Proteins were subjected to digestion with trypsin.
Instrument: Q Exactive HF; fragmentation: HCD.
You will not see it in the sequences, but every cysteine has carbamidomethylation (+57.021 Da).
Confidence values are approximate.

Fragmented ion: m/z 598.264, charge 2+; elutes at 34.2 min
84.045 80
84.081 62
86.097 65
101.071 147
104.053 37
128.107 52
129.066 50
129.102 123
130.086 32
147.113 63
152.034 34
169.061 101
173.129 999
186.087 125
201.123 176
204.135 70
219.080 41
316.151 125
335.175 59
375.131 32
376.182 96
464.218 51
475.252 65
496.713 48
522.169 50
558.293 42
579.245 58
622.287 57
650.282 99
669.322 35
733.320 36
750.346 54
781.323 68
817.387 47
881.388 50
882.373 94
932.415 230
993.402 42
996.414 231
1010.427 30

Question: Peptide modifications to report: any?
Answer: Negative.

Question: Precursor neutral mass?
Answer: It comes to 1194.513 Da, via (m/z − 1.00728) × 2.

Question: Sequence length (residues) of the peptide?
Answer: Residue count: 11.

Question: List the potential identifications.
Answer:
1) GQQTMADEMGK (good, 90%)

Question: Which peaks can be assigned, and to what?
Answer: 147.113 is y_1; 204.135 is y_2; 335.175 is y_3; 464.218 is y_4; 579.245 is y_5; 650.282 is y_6; 781.323 is y_7; 882.373 is y_8; 1010.427 is y_9; 186.087 is b_2; 129.102 is y_1-H2O; 130.086 is y_1-NH3; 993.402 is y_9-NH3; 496.713 is y_9-H2O^2+; 169.061 is b_2-NH3; 84.045 is Imm-E-H2O; 84.081 is Imm-K-NH3; 101.071 is Imm-Q; 104.053 is Imm-M

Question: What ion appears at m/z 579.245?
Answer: m/z 579.245 corresponds to y_5, i.e. the last 5 residues (DEMGK), charge 1+.

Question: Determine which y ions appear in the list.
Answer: y1, y2, y3, y4, y5, y6, y7, y8 and y9.